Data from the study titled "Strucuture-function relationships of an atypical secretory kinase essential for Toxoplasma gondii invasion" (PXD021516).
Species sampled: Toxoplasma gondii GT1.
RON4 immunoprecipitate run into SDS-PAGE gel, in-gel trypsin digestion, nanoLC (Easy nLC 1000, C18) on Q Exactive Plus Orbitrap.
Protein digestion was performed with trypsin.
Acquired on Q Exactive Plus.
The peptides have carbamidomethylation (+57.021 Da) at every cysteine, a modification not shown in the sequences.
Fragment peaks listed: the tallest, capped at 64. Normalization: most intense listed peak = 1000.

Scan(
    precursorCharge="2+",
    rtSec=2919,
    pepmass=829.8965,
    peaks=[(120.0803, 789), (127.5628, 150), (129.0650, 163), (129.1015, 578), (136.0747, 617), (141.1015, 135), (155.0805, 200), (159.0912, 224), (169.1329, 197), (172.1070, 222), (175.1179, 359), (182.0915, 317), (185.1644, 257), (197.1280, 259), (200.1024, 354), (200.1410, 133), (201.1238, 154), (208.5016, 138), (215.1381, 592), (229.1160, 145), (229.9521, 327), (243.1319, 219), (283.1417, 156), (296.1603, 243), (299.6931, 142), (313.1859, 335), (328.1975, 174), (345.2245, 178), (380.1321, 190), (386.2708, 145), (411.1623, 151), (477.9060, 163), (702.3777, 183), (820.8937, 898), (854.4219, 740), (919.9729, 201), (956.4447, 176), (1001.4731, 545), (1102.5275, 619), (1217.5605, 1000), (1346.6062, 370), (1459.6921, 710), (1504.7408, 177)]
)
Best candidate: QALEDTFSCYVGLR
Estimated probability: 0.99
Modifications: only the fixed ones
Monoisotopic mass: 1657.7770 Da
Precursor mass error: +0.9 ppm
Share of listed intensity explained: 66%
Cleavages seen: 8 of 13
Protein match: Capping alpha-like subunit (TGGT1_208390, A0A125YZ17)
Organism: Toxoplasma gondii
Measured neutral mass: 1657.778 Da
Peak assignments: 120.0803 is immonium F, 136.0747 is immonium Y, 172.1070 is a2, 175.1179 is y1, 182.0915 is b2-H2O, 200.1024 is b2, 215.1381 is int(LE-CO), 243.1319 is int(LE), 296.1603 is b3-NH3, 313.1859 is b3, 328.1975 is y3-NH3, 345.2245 is y3, 820.8937 is prec-H2O++, 854.4219 is y7, 1001.4731 is y8, 1102.5275 is y9, 1217.5605 is y10, 1346.6062 is y11, 1459.6921 is y12